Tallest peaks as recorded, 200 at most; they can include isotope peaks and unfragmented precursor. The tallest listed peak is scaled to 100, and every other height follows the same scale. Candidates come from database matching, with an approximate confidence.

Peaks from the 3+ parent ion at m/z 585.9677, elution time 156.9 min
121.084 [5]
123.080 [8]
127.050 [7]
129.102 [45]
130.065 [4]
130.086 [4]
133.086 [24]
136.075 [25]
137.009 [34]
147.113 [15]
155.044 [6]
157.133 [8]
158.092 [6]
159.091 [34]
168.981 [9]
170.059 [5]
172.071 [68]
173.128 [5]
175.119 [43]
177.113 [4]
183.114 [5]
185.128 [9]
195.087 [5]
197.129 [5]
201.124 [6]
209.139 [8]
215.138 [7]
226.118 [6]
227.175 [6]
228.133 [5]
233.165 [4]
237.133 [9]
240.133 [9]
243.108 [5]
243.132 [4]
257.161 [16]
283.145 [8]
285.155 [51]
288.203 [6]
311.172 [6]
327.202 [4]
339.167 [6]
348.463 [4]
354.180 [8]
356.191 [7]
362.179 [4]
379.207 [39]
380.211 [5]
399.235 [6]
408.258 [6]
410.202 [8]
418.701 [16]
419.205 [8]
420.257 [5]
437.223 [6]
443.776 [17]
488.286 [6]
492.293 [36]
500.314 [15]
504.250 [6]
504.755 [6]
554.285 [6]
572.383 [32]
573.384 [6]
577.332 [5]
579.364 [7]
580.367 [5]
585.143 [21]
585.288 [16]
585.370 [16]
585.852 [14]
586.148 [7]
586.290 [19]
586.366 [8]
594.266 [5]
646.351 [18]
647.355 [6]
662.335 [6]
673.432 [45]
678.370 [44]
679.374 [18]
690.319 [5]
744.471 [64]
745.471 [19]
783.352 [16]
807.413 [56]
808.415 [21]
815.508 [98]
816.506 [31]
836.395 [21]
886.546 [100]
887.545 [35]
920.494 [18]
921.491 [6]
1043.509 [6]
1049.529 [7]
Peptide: NKGHQAAEIEWLGFR
ID confidence: very high, 98%
Modifications: none; Molecular formula: C79H118N24O22; Precursor mass error: -2.3 ppm; Matched intensity: 27%; Bond coverage: 9 of 14; Precursor neutral mass: 1754.881 Da; Stretches of unproven order: N1-H4, G13-F14
Peak annotations: 158.09 = y1-NH3; 159.09 = imm. W; 175.12 = y1; 226.12 = b2-NH3; 283.15 = b5²⁺; 354.18 = b7²⁺; 362.18 = y3-NH3; 379.21 = y3; 380.21 = y3 iso1; 418.70 = b8²⁺; 419.21 = b8²⁺ iso1; 437.22 = b4; 492.29 = y4; 678.37 = y5; 679.37 = y5 iso1; 690.32 = b7-NH3; 807.41 = y6; 808.42 = y6 iso1; 836.40 = b8; 920.49 = y7; 921.49 = y7 iso1; 1049.53 = y8

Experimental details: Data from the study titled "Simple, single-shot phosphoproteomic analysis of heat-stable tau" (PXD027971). The study's record names Macaca mulatta and Rattus norvegicus. Conditions of this sample: material: dorsolateral prefrontal cortex; time: 25.3 years of age; age group: aged; extract: heat-stable fraction, total lysate (unenriched). The peptides come from proteins digested with trypsin. MS/MS acquired on Q Exactive.